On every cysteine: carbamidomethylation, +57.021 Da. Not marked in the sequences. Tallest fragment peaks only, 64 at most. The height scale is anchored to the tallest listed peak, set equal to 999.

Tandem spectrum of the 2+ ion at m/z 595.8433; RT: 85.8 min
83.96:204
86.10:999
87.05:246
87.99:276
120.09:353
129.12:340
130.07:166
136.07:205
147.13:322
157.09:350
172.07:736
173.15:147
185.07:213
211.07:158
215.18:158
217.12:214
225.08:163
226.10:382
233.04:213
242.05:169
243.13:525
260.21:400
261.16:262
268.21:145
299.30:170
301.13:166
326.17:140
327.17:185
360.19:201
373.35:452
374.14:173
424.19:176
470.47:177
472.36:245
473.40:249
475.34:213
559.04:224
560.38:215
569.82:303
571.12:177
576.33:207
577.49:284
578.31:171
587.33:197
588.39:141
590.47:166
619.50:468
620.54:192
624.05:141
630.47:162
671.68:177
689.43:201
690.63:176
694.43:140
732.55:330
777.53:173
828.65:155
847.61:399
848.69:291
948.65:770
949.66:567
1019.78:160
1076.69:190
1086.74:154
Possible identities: {"NGATDIFVLLK": "99%"}
Matched intensity: 50%
Backbone bonds with an ion: 10 of 10
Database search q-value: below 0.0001
Protein: Eukaryotic initiation factor-2B, epsilon subunit, putative (TGME49_272640, S8G9Z9)
Annotated peaks:
* 86.10 = imm L/I
* 120.09 = imm F
* 129.12 = y1-H2O
* 147.13 = y1
* 172.07 = b2
* 215.18 = a3
* 225.08 = b3-H2O
* 226.10 = b3-NH3
* 243.13 = b3
* 260.21 = y2
* 326.17 = b4-H2O
* 327.17 = b4-NH3
* 373.35 = y3
* 472.36 = y4
* 619.50 = y5
* 620.54 = y5 iso1
* 732.55 = y6
* 847.61 = y7
* 948.65 = y8
* 949.66 = y8 iso1
* 1019.78 = y9
* 1076.69 = y10

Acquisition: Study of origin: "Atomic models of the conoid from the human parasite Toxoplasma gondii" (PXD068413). Sample origin: Toxoplasma gondii. Digestion protease: trypsin. MS used: Orbitrap Eclipse. Low-resolution MS/MS; allow 0.5 m/z on fragment masses.